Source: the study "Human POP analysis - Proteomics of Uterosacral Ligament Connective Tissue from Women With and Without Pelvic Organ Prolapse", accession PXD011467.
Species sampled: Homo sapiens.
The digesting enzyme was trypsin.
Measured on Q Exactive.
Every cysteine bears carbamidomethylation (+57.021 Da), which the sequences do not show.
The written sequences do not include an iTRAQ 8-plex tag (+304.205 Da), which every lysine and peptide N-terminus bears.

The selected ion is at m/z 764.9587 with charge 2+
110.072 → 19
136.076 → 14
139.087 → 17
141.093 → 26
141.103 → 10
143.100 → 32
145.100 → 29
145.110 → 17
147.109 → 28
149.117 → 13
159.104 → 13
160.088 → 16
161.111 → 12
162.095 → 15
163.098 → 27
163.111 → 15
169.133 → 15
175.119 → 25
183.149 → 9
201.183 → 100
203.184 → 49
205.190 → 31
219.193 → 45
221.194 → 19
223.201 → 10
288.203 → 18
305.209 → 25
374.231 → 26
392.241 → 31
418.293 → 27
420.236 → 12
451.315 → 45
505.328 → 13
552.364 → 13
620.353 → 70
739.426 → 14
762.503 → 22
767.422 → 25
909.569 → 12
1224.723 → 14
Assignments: 620.353 -> b3, 451.315 -> y1, 392.241 -> b1, 305.209 -> cleaved tag, 767.422 -> b4, 762.503 -> y4, 739.426 -> a4, 552.364 -> y2, 505.328 -> b2, 909.569 -> y5
Proposed sequence: SIDFPLTK, probability 99%
Mods: only the fixed ones; Calculated mass: 1527.9122 Da; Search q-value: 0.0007; Protein: CAAX prenyl protease 1 homolog (ZMPSTE24, O75844); Precursor neutral mass: 1527.903 Da; Residues the ladder does not order: P5-L6